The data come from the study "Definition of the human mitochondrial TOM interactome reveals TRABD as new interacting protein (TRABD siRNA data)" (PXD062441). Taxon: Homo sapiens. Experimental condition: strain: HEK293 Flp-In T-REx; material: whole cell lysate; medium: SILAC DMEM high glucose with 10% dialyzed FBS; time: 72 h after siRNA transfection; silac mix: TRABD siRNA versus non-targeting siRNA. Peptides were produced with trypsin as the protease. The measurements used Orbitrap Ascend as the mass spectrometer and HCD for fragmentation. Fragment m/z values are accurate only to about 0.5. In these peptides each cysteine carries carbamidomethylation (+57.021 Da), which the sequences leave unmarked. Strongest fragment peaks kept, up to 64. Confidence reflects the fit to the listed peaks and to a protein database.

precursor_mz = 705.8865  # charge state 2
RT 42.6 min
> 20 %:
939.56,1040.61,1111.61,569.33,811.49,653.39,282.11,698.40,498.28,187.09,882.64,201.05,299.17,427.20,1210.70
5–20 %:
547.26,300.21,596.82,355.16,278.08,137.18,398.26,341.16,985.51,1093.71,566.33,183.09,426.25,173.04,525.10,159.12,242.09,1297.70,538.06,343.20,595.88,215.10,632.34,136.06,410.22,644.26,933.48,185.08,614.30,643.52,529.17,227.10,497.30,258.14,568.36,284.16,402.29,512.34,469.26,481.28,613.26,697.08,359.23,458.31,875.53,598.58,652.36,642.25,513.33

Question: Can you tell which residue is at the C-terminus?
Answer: K (lysine).

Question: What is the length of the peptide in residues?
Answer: 15 residues in total.

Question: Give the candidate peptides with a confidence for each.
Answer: ISVATGALEAAQGSK(+8)
Certainty: high, 99%

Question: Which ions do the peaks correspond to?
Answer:
y1-18	137.18
b2-18	183.09
b2	201.05
y2	242.09
b3-18	282.11
y3	299.17
b3	300.21
a4	343.20
y4-17	410.22
y4	427.20
y5-17	481.28
y5	498.28
y6	569.33
p-18(2+)	697.08
y7	698.40
y8	811.49
y9	882.64
y10	939.56
y11	1040.61
y12	1111.61
y13	1210.70
y14	1297.70

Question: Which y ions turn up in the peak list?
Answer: y2, y3, y4, y5, y6, y7, y8, y9, y10, y11, y12, y13 and y14.